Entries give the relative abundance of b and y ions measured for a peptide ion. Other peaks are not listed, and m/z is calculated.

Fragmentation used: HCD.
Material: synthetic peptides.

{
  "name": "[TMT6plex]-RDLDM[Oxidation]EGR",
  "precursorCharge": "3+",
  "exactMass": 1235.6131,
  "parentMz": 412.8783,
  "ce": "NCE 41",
  "mass": [175.119, 193.639, 232.140, 251.153, 307.695, 361.183, 365.208, 386.271, 501.298, 614.382, 729.409],
  "RelativeIntensity": [360, 180, 789, 799, 90, 290, 999, 20, 20, 30, 30],
  "label": ["y1+", "b1++", "y2+", "b2++", "b3++", "y3+", "b4++", "b1+", "b2+", "b3+", "b4+"]
}

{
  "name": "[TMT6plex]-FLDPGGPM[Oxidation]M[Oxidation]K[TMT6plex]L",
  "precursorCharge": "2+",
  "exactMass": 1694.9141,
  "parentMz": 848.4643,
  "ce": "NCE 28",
  "mass": [377.239, 490.323, 546.293, 605.350, 636.395, 759.424, 782.917, 783.431, 880.483, 937.505, 1091.579, 1206.606, 1319.690],
  "RelativeIntensity": [80, 80, 40, 999, 10, 20, 40, 40, 10, 10, 340, 30, 10],
  "label": ["b1+", "b2+", "y8++", "b3+", "y3+", "b5+", "b10++", "y4+", "y5+", "y6+", "y8+", "y9+", "y10+"]
}

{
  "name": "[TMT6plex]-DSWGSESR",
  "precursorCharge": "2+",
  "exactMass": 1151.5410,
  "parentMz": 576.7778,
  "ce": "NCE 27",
  "mass": [175.119, 262.151, 345.197, 432.229, 478.226, 535.247, 618.308, 675.330, 721.326, 762.362, 808.358, 891.405, 978.437],
  "RelativeIntensity": [150, 999, 210, 60, 20, 40, 70, 50, 30, 60, 110, 410, 50],
  "label": ["y1+", "y2+", "b1+", "b2+", "y4+", "y5+", "b3+", "b4+", "y6+", "b5+", "y7+", "b6+", "b7+"]
}

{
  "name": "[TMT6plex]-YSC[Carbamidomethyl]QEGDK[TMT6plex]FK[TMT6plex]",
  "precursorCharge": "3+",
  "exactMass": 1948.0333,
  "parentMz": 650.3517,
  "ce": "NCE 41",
  "mass": [376.276, 393.234, 440.805, 480.266, 498.318, 523.344, 526.829, 591.350, 640.296, 655.379, 713.855, 735.395, 768.355, 778.911, 787.390, 880.602, 954.419, 1052.651, 1069.446, 1181.693],
  "RelativeIntensity": [869, 729, 999, 340, 60, 579, 340, 110, 330, 100, 110, 130, 330, 460, 50, 170, 100, 160, 909, 90],
  "label": ["y1+", "b1+", "y3++", "b2+", "y4++", "y2+", "y5++", "y6++", "b3+", "y7++", "b8++", "y8++", "b4+", "y9++", "b9++", "y3+", "b6+", "y5+", "b7+", "y6+"]
}

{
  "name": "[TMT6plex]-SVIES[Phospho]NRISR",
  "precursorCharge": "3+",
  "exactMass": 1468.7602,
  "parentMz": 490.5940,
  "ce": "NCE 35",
  "mass": [175.119, 262.151, 266.172, 317.202, 323.193, 375.235, 416.271, 529.355, 658.397],
  "RelativeIntensity": [450, 230, 70, 160, 679, 380, 999, 390, 160],
  "label": ["y1+", "y2+", "y4++", "b1+", "y5++", "y3+", "b2+", "b3+", "b4+"]
}